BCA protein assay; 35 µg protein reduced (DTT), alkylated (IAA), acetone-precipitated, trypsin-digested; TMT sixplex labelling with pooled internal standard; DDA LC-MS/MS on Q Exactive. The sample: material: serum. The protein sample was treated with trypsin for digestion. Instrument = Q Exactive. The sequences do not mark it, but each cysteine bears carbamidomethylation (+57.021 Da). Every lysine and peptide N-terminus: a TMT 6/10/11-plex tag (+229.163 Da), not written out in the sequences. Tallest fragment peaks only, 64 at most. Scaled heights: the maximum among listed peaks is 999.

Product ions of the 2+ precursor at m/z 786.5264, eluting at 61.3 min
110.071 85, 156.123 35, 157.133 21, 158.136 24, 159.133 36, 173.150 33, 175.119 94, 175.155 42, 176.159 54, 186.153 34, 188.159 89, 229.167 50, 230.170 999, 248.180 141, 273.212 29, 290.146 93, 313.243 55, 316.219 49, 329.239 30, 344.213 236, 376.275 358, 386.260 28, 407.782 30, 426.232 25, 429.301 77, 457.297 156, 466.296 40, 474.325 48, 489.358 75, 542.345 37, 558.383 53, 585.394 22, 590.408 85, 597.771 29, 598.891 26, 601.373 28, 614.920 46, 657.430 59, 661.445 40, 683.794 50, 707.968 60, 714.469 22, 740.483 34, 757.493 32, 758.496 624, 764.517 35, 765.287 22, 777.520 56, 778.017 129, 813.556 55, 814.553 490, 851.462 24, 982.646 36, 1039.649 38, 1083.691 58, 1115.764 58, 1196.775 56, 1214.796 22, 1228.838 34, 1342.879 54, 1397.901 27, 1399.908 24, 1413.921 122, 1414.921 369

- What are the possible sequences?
  NLKPATIK (99%)

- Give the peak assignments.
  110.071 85 ?, 156.123 35 ?, 157.133 21 ?, 158.136 24 ?, 159.133 36 ?, 173.150 33 ?, 175.119 94 ?, 175.155 42 ?, 176.159 54 ?, 186.153 34 ?, 188.159 89 ?, 229.167 50 ?, 230.170 999 intact tag, 248.180 141 ?, 273.212 29 ?, 290.146 93 ?, 313.243 55 ?, 316.219 49 a1, 329.239 30 ?, 344.213 236 b1, 376.275 358 y1, 386.260 28 ?, 407.782 30 ?, 426.232 25 ?, 429.301 77 a2, 457.297 156 b2, 466.296 40 ?, 474.325 48 ?, 489.358 75 y2, 542.345 37 b6^2+, 558.383 53 y6^2+, 585.394 22 ?, 590.408 85 y3, 597.771 29 ?, 598.891 26 b7^2+, 601.373 28 ?, 614.920 46 y7^2+, 657.430 59 ?, 661.445 40 y4, 683.794 50 ?, 707.968 60 ?, 714.469 22 ?, 740.483 34 y5-18, 757.493 32 ?, 758.496 624 y5, 764.517 35 ?, 765.287 22 ?, 777.520 56 prec-18^2+, 778.017 129 prec-17^2+, 813.556 55 ?, 814.553 490 b3, 851.462 24 ?, 982.646 36 b5, 1039.649 38 ?, 1083.691 58 b6, 1115.764 58 y6, 1196.775 56 b7, 1214.796 22 ?, 1228.838 34 y7, 1342.879 54 ?, 1397.901 27 ?, 1399.908 24 ?, 1413.921 122 ?, 1414.921 369 ?

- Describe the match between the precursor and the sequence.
  The error is +0.2 ppm, given a calculated m/z of 786.5262.